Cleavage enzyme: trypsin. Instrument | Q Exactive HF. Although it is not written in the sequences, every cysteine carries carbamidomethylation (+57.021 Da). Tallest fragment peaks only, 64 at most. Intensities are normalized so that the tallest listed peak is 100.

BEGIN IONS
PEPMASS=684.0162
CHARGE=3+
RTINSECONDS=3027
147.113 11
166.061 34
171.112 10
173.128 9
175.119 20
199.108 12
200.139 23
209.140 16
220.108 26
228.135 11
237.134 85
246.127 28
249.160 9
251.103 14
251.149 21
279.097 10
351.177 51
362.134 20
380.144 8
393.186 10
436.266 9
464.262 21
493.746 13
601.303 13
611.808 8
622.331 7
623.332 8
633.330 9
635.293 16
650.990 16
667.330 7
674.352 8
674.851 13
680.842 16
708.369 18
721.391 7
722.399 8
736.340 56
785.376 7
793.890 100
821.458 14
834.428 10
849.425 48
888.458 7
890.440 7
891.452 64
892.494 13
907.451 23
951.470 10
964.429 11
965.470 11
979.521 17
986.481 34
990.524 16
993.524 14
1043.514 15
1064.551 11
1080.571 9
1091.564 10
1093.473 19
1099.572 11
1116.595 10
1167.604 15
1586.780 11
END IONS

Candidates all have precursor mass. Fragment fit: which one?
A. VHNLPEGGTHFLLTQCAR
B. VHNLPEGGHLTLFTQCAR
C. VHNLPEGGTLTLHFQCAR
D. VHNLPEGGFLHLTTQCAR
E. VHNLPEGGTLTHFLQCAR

Best fit: D
Matching b and y ions: 10 for A, 10 for B, 8 for C, 18 for D and 8 for E.

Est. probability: 0.99
Matched peaks:
* 175.119 = y1
* 200.139 = internal-NL-CO
* 209.140 = a2
* 228.135 = internal-NL
* 237.134 = b2
* 251.149 = internal-LH
* 351.177 = b3
* 436.266 = a4
* 464.262 = b4
* 493.746 = y8(2+)
* 601.303 = b11(2+)
* 635.293 = y5
* 650.990 = y17(3+)
* 680.842 = y12(2+)
* 708.369 = b13(2+)
* 736.340 = y6
* 785.376 = y14-NH3(2+)
* 793.890 = y14(2+)
* 849.425 = y7
* 907.451 = y16(2+)
* 951.470 = b9
* 986.481 = y8
* 1064.551 = b10
* 1099.572 = y9
* 1586.780 = y14
Looks chimeric with: TPSTSALYEQIR/2 at m/z 683.36, with b2 199.108, y7 892.494, y8 979.521, y9 1080.571, y10 1167.604